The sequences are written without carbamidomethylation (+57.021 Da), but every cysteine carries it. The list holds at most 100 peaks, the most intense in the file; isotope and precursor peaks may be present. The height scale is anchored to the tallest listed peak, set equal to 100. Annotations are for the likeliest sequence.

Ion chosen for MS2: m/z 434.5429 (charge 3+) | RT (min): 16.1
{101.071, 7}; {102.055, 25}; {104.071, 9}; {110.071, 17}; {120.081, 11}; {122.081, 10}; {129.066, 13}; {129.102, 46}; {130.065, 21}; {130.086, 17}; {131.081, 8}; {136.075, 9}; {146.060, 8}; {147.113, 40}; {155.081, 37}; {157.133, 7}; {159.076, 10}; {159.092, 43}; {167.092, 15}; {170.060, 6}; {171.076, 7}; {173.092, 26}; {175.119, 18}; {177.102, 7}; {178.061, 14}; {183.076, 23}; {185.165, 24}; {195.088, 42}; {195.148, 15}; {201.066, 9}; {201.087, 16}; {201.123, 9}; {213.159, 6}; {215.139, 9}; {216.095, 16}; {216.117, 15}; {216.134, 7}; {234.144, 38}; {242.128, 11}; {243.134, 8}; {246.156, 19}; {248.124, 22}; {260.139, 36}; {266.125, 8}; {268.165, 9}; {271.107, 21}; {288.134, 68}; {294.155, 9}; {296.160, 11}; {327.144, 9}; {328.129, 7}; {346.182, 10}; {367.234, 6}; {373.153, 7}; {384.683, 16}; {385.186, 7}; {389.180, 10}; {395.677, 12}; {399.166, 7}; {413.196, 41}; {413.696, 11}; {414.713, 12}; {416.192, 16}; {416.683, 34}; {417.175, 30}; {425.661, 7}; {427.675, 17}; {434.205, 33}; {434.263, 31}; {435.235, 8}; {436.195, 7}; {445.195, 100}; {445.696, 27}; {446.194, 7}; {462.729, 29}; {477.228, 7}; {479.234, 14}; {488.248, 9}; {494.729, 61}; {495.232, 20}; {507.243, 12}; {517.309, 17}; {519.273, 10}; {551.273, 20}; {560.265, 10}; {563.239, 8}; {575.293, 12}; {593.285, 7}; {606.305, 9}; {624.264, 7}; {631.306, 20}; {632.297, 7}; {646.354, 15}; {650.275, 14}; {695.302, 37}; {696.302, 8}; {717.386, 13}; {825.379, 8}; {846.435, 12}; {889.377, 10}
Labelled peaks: [(445.195, "y8²⁺"), (494.729, "y9²⁺"), (129.102, "y1-H2O"), (413.196, "b8²⁺"), (147.113, "y1"), (234.144, "y2"), (695.302, "y6"), (416.683, "y7²⁺"), (462.729, "y9-CH4SO²⁺"), (445.696, "y8²⁺ 13C"), (173.092, "a2"), (102.055, "a1"), (183.076, "b2-H2O"), (631.306, "y6-CH4SO"), (551.273, "y10²⁺"), (495.232, "y9²⁺ 13C"), (130.086, "y1-NH3"), (110.071, "immonium H"), (201.087, "b2"), (384.683, "y7-CH4SO²⁺"), (413.696, "b8²⁺ 13C"), (296.160, "b3-H2O"), (560.265, "y5-CH4SO"), (519.273, "y10-CH4SO²⁺"), (889.377, "y8"), (294.155, "int. VGH"), (696.302, "y6 13C"), (825.379, "y8-CH4SO"), (266.125, "int. GHA"), (446.194, "y8²⁺ 13C2"), (624.264, "y5"), (477.228, "y4"), (385.186, "y7-CH4SO²⁺ 13C"), (216.134, "y2-H2O")]
Top hit: EALVGHAM(ox)ENSK - 99%
Modifications: oxidation on M8
Molecular formula: C53H88N16O20S
Theoretical neutral mass: 1300.6082 Da
Mass error: -1.0 ppm
Intensity explained: 44%
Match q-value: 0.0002
Order not fixed by the main ion series: E1-A2, E9-N10

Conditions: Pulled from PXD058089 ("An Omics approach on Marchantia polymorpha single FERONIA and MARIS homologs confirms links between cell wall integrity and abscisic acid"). The analysed material came from Marchantia polymorpha. The peptides result from digestion with trypsin. Which instrument and fragmentation? Q Exactive Plus and HCD.